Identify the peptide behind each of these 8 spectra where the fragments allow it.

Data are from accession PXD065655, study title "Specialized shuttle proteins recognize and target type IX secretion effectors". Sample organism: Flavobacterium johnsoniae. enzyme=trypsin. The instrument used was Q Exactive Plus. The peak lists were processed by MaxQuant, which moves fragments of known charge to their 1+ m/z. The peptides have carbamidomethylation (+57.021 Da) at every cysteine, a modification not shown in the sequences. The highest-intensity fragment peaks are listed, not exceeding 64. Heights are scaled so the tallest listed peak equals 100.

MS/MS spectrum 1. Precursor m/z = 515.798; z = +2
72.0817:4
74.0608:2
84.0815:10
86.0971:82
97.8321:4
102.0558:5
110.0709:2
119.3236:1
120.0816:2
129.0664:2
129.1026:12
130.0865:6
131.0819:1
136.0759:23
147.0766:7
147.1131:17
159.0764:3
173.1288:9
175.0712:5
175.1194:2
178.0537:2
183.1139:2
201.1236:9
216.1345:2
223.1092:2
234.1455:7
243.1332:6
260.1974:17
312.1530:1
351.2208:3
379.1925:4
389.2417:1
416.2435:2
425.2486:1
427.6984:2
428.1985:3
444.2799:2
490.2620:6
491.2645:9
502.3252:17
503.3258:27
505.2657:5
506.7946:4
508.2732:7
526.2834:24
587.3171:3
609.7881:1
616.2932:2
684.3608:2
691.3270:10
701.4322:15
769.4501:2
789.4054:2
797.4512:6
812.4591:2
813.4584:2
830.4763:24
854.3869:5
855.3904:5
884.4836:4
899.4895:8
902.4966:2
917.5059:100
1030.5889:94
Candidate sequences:
1. ISETRPLSK 99%
Calculated monoisotopic mass: 1029.5819 Da | Share of listed intensity explained: 66% | Organism: Flavobacterium johnsoniae | Order taken from the database: T4-R5
Annotated peaks:
72.0817:4 = none
74.0608:2 = imm(T)
84.0815:10 = imm(K-NH3)
86.0971:82 = imm(L/I)
97.8321:4 = none
102.0558:5 = imm(E)
110.0709:2 = none
119.3236:1 = none
120.0816:2 = none
129.0664:2 = none
129.1026:12 = y1-H2O
130.0865:6 = y1-NH3
131.0819:1 = none
136.0759:23 = none
147.0766:7 = none
147.1131:17 = y1
159.0764:3 = none
173.1288:9 = a2
175.0712:5 = none
175.1194:2 = none
178.0537:2 = none
183.1139:2 = b2-H2O
201.1236:9 = b2
216.1345:2 = y2-H2O
223.1092:2 = none
234.1455:7 = y2
243.1332:6 = none
260.1974:17 = none
312.1530:1 = b3-H2O
351.2208:3 = y6^2
379.1925:4 = none
389.2417:1 = none
416.2435:2 = none
425.2486:1 = none
427.6984:2 = none
428.1985:3 = none
444.2799:2 = y4
490.2620:6 = none
491.2645:9 = none
502.3252:17 = none
503.3258:27 = none
505.2657:5 = none
506.7946:4 = precursor-H2O^2
508.2732:7 = none
526.2834:24 = none
587.3171:3 = b5
609.7881:1 = none
616.2932:2 = none
684.3608:2 = b6
691.3270:10 = none
701.4322:15 = y6
769.4501:2 = none
789.4054:2 = none
797.4512:6 = b7
812.4591:2 = y7-H2O
813.4584:2 = none
830.4763:24 = y7
854.3869:5 = none
855.3904:5 = none
884.4836:4 = b8
899.4895:8 = y8-H2O
902.4966:2 = none
917.5059:100 = y8
1030.5889:94 = precursor

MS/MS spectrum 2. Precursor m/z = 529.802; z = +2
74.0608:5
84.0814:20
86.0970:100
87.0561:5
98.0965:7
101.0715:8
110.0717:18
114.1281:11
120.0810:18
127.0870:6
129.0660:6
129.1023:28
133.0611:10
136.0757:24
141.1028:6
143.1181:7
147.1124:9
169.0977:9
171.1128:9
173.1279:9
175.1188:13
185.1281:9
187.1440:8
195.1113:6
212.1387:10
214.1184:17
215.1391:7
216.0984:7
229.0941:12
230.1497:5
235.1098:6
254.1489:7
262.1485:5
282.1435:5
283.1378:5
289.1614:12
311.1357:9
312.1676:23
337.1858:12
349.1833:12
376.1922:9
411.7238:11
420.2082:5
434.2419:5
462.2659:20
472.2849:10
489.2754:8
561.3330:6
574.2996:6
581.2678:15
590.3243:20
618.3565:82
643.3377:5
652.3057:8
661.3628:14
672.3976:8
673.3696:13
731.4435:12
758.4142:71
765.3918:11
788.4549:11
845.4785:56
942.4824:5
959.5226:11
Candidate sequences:
1. VNGGIGVISSR 99%
Calculated monoisotopic mass: 1057.5880 Da | Share of listed intensity explained: 40% | Order taken from the database: none
Annotated peaks:
74.0608:5 = none
84.0814:20 = none
86.0970:100 = imm(L/I)
87.0561:5 = imm(N)
98.0965:7 = none
101.0715:8 = none
110.0717:18 = none
114.1281:11 = none
120.0810:18 = none
127.0870:6 = none
129.0660:6 = none
129.1023:28 = none
133.0611:10 = none
136.0757:24 = none
141.1028:6 = none
143.1181:7 = none
147.1124:9 = none
169.0977:9 = none
171.1128:9 = none
173.1279:9 = none
175.1188:13 = y1
185.1281:9 = none
187.1440:8 = none
195.1113:6 = none
212.1387:10 = none
214.1184:17 = b2
215.1391:7 = none
216.0984:7 = none
229.0941:12 = internal NGG
230.1497:5 = none
235.1098:6 = none
254.1489:7 = none
262.1485:5 = y2
282.1435:5 = none
283.1378:5 = none
289.1614:12 = none
311.1357:9 = b4-NH3
312.1676:23 = none
337.1858:12 = none
349.1833:12 = y3
376.1922:9 = none
411.7238:11 = none
420.2082:5 = none
434.2419:5 = none
462.2659:20 = y4
472.2849:10 = none
489.2754:8 = none
561.3330:6 = y5
574.2996:6 = none
581.2678:15 = none
590.3243:20 = none
618.3565:82 = y6
643.3377:5 = none
652.3057:8 = none
661.3628:14 = none
672.3976:8 = none
673.3696:13 = none
731.4435:12 = y7
758.4142:71 = none
765.3918:11 = none
788.4549:11 = y8
845.4785:56 = y9
942.4824:5 = none
959.5226:11 = y10

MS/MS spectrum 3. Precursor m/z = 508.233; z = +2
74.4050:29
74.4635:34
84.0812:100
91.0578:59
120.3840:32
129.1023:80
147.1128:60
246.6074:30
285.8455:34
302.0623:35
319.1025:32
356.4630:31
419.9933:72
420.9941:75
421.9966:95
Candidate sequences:
1. KMM(+15.99)PYSDK 30%
2. KM(+15.99)MPYSDK 30%
3. something else 40%
Too few site-determining ions to place the modification firmly.
Annotated peaks under the best match:
74.4050:29 = none
74.4635:34 = none
84.0812:100 = imm(K-NH3)
91.0578:59 = none
120.3840:32 = none
129.1023:80 = y1-H2O
147.1128:60 = y1
246.6074:30 = none
285.8455:34 = none
302.0623:35 = none
319.1025:32 = none
356.4630:31 = none
419.9933:72 = none
420.9941:75 = none
421.9966:95 = none

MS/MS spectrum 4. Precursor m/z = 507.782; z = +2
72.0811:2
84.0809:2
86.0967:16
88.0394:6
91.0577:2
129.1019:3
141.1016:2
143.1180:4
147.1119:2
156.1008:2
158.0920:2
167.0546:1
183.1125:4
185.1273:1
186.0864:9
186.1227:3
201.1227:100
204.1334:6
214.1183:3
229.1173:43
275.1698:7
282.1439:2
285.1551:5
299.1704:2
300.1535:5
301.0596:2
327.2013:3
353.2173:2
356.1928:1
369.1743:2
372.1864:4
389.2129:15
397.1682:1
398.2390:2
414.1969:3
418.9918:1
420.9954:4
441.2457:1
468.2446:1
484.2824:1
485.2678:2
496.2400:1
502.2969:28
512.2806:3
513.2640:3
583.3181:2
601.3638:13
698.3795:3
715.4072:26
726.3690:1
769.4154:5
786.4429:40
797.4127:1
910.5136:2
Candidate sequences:
1. DLANVLNAGK 99%
Calculated monoisotopic mass: 1013.5506 Da | Share of listed intensity explained: 91% | Order taken from the database: D1-L2
Annotated peaks:
72.0811:2 = imm(V)
84.0809:2 = imm(K-NH3)
86.0967:16 = imm(L/I)
88.0394:6 = a1
91.0577:2 = none
129.1019:3 = y1-H2O
141.1016:2 = none
143.1180:4 = none
147.1119:2 = y1
156.1008:2 = none
158.0920:2 = internal AN-CO
167.0546:1 = none
183.1125:4 = none
185.1273:1 = internal LA
186.0864:9 = internal AN
186.1227:3 = y2-H2O
201.1227:100 = a2
204.1334:6 = y2
214.1183:3 = internal NV
229.1173:43 = b2
275.1698:7 = y3
282.1439:2 = b3-H2O
285.1551:5 = internal ANV
299.1704:2 = internal LAN
300.1535:5 = b3
301.0596:2 = none
327.2013:3 = internal NVL
353.2173:2 = none
356.1928:1 = internal LNAG
369.1743:2 = none
372.1864:4 = y4-NH3
389.2129:15 = y4
397.1682:1 = b4-NH3
398.2390:2 = internal LANV
414.1969:3 = b4
418.9918:1 = none
420.9954:4 = none
441.2457:1 = internal NVLN
468.2446:1 = none
484.2824:1 = none
485.2678:2 = y5-NH3
496.2400:1 = b5-NH3
502.2969:28 = y5
512.2806:3 = none
513.2640:3 = b5
583.3181:2 = none
601.3638:13 = y6
698.3795:3 = y7-NH3
715.4072:26 = y7
726.3690:1 = none
769.4154:5 = y8-NH3
786.4429:40 = y8
797.4127:1 = none
910.5136:2 = none

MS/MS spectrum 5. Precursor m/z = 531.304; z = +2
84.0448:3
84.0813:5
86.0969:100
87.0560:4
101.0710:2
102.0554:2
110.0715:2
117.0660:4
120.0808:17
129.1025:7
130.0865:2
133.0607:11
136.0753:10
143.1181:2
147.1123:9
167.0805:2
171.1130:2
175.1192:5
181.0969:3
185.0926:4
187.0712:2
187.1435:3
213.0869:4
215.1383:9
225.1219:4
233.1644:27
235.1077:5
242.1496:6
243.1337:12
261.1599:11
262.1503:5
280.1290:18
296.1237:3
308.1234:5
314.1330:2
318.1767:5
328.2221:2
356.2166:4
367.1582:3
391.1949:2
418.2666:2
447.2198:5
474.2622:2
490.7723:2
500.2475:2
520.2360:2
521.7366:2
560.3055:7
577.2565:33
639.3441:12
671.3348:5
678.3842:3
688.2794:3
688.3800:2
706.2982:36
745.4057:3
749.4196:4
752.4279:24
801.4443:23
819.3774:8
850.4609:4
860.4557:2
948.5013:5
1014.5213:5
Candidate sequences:
1. IFLQLENGK 99%
Calculated monoisotopic mass: 1060.5917 Da | Share of listed intensity explained: 51% | Order taken from the database: I1-F2, L3-Q4, N7-G8
Annotated peaks:
84.0448:3 = imm(E-H2O)
84.0813:5 = imm(K-NH3)
86.0969:100 = imm(L/I)
87.0560:4 = imm(N)
101.0710:2 = imm(Q)
102.0554:2 = imm(E)
110.0715:2 = none
117.0660:4 = none
120.0808:17 = imm(F)
129.1025:7 = y1-H2O
130.0865:2 = y1-NH3
133.0607:11 = none
136.0753:10 = none
143.1181:2 = none
147.1123:9 = y1
167.0805:2 = none
171.1130:2 = none
175.1192:5 = none
181.0969:3 = none
185.0926:4 = none
187.0712:2 = none
187.1435:3 = none
213.0869:4 = none
215.1383:9 = internal LE-CO
225.1219:4 = internal LE-H2O
233.1644:27 = a2
235.1077:5 = none
242.1496:6 = internal LQ
243.1337:12 = internal LE
261.1599:11 = b2
262.1503:5 = none
280.1290:18 = none
296.1237:3 = none
308.1234:5 = none
314.1330:2 = none
318.1767:5 = y3
328.2221:2 = none
356.2166:4 = none
367.1582:3 = none
391.1949:2 = none
418.2666:2 = none
447.2198:5 = y4
474.2622:2 = none
490.7723:2 = none
500.2475:2 = none
520.2360:2 = none
521.7366:2 = none
560.3055:7 = y5
577.2565:33 = none
639.3441:12 = none
671.3348:5 = y6-NH3
678.3842:3 = none
688.2794:3 = none
688.3800:2 = none
706.2982:36 = none
745.4057:3 = none
749.4196:4 = none
752.4279:24 = none
801.4443:23 = y7
819.3774:8 = none
850.4609:4 = none
860.4557:2 = none
948.5013:5 = none
1014.5213:5 = none

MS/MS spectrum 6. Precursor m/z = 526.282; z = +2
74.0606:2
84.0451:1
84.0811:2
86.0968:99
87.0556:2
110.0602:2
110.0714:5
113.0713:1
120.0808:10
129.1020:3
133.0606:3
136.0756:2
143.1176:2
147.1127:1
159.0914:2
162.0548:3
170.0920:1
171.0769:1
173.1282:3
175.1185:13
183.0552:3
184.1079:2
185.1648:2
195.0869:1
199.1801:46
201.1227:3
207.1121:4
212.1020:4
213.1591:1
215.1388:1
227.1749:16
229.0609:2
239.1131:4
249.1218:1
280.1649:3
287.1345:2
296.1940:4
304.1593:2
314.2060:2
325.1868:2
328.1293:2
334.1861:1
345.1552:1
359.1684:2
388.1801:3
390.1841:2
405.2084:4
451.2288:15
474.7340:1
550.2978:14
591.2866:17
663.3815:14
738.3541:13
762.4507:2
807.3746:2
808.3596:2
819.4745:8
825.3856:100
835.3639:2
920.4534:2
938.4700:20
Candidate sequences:
1. ILSFWTER 99%
Calculated monoisotopic mass: 1050.5498 Da | Share of listed intensity explained: 75% | Order taken from the database: none
Annotated peaks:
74.0606:2 = imm(T)
84.0451:1 = imm(E-H2O)
84.0811:2 = none
86.0968:99 = imm(L/I)
87.0556:2 = none
110.0602:2 = none
110.0714:5 = none
113.0713:1 = none
120.0808:10 = imm(F)
129.1020:3 = none
133.0606:3 = none
136.0756:2 = none
143.1176:2 = none
147.1127:1 = none
159.0914:2 = imm(W)
162.0548:3 = none
170.0920:1 = none
171.0769:1 = none
173.1282:3 = internal LS-CO
175.1185:13 = y1
183.0552:3 = none
184.1079:2 = none
185.1648:2 = none
195.0869:1 = none
199.1801:46 = a2
201.1227:3 = internal LS
207.1121:4 = none
212.1020:4 = none
213.1591:1 = none
215.1388:1 = none
227.1749:16 = b2
229.0609:2 = none
239.1131:4 = none
249.1218:1 = none
280.1649:3 = none
287.1345:2 = y2-NH3
296.1940:4 = b3-H2O
304.1593:2 = y2
314.2060:2 = b3
325.1868:2 = none
328.1293:2 = none
334.1861:1 = none
345.1552:1 = none
359.1684:2 = none
388.1801:3 = y3-NH3
390.1841:2 = none
405.2084:4 = y3
451.2288:15 = none
474.7340:1 = none
550.2978:14 = none
591.2866:17 = y4
663.3815:14 = none
738.3541:13 = y5
762.4507:2 = none
807.3746:2 = y6-H2O
808.3596:2 = y6-NH3
819.4745:8 = none
825.3856:100 = y6
835.3639:2 = none
920.4534:2 = y7-H2O
938.4700:20 = y7

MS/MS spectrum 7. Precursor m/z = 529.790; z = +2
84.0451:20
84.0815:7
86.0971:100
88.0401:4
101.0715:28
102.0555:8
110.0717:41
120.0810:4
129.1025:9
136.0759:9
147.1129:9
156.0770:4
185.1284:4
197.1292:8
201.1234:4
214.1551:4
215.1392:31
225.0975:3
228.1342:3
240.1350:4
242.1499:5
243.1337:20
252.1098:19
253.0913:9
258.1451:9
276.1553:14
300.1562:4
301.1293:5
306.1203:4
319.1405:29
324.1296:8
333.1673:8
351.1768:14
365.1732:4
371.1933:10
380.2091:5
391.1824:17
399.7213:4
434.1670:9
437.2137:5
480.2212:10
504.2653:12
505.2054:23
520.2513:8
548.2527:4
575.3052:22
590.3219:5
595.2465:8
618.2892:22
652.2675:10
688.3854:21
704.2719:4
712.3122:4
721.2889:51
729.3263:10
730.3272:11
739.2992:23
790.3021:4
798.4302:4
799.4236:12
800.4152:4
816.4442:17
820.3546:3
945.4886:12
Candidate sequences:
1. IEQLAIDEK 99%
Calculated monoisotopic mass: 1057.5655 Da | Share of listed intensity explained: 48% | Organism: Flavobacterium johnsoniae | Order taken from the database: none
Annotated peaks:
84.0451:20 = imm(E-H2O)
84.0815:7 = imm(K-NH3)
86.0971:100 = imm(L/I)
88.0401:4 = imm(D)
101.0715:28 = imm(Q)
102.0555:8 = imm(E)
110.0717:41 = none
120.0810:4 = none
129.1025:9 = y1-H2O
136.0759:9 = none
147.1129:9 = y1
156.0770:4 = none
185.1284:4 = none
197.1292:8 = none
201.1234:4 = none
214.1551:4 = none
215.1392:31 = a2
225.0975:3 = none
228.1342:3 = none
240.1350:4 = none
242.1499:5 = none
243.1337:20 = b2
252.1098:19 = none
253.0913:9 = none
258.1451:9 = y2-H2O
276.1553:14 = y2
300.1562:4 = internal AID
301.1293:5 = none
306.1203:4 = none
319.1405:29 = none
324.1296:8 = none
333.1673:8 = none
351.1768:14 = none
365.1732:4 = none
371.1933:10 = b3
380.2091:5 = none
391.1824:17 = y3
399.7213:4 = y7-H2O^2
434.1670:9 = none
437.2137:5 = none
480.2212:10 = none
504.2653:12 = y4
505.2054:23 = none
520.2513:8 = none
548.2527:4 = none
575.3052:22 = y5
590.3219:5 = none
595.2465:8 = none
618.2892:22 = none
652.2675:10 = none
688.3854:21 = y6
704.2719:4 = none
712.3122:4 = none
721.2889:51 = none
729.3263:10 = none
730.3272:11 = none
739.2992:23 = none
790.3021:4 = none
798.4302:4 = y7-H2O
799.4236:12 = y7-NH3
800.4152:4 = none
816.4442:17 = y7
820.3546:3 = none
945.4886:12 = y8

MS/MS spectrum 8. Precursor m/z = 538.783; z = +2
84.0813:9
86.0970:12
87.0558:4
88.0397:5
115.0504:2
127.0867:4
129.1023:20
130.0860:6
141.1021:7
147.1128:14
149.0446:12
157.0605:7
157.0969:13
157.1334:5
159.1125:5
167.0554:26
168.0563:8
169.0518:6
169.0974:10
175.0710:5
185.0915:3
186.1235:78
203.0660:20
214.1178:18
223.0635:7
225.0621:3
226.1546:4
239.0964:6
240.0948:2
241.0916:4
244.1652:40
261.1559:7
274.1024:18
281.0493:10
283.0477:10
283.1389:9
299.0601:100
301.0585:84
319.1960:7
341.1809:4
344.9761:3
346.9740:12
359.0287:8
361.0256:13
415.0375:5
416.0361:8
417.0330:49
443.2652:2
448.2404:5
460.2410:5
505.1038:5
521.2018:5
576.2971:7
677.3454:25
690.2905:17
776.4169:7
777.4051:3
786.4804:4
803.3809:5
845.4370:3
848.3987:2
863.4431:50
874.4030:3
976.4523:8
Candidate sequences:
1. NVSVTGAETAK 99%
Calculated monoisotopic mass: 1075.5510 Da | Share of listed intensity explained: 30% | Organism: Flavobacterium johnsoniae | Order taken from the database: N1-V2, G6-A7, T9-A10
Annotated peaks:
84.0813:9 = imm(K-NH3)
86.0970:12 = none
87.0558:4 = a1
88.0397:5 = none
115.0504:2 = none
127.0867:4 = none
129.1023:20 = y1-H2O
130.0860:6 = y1-NH3
141.1021:7 = none
147.1128:14 = y1
149.0446:12 = none
157.0605:7 = none
157.0969:13 = none
157.1334:5 = none
159.1125:5 = none
167.0554:26 = none
168.0563:8 = none
169.0518:6 = none
169.0974:10 = none
175.0710:5 = none
185.0915:3 = none
186.1235:78 = a2
203.0660:20 = none
214.1178:18 = b2
223.0635:7 = none
225.0621:3 = none
226.1546:4 = none
239.0964:6 = none
240.0948:2 = none
241.0916:4 = none
244.1652:40 = none
261.1559:7 = none
274.1024:18 = none
281.0493:10 = none
283.0477:10 = none
283.1389:9 = b3-H2O
299.0601:100 = none
301.0585:84 = none
319.1960:7 = y3
341.1809:4 = none
344.9761:3 = none
346.9740:12 = none
359.0287:8 = none
361.0256:13 = none
415.0375:5 = none
416.0361:8 = none
417.0330:49 = none
443.2652:2 = none
448.2404:5 = y4
460.2410:5 = none
505.1038:5 = none
521.2018:5 = none
576.2971:7 = y6
677.3454:25 = y7
690.2905:17 = none
776.4169:7 = y8
777.4051:3 = none
786.4804:4 = none
803.3809:5 = none
845.4370:3 = y9-H2O
848.3987:2 = none
863.4431:50 = y9
874.4030:3 = none
976.4523:8 = none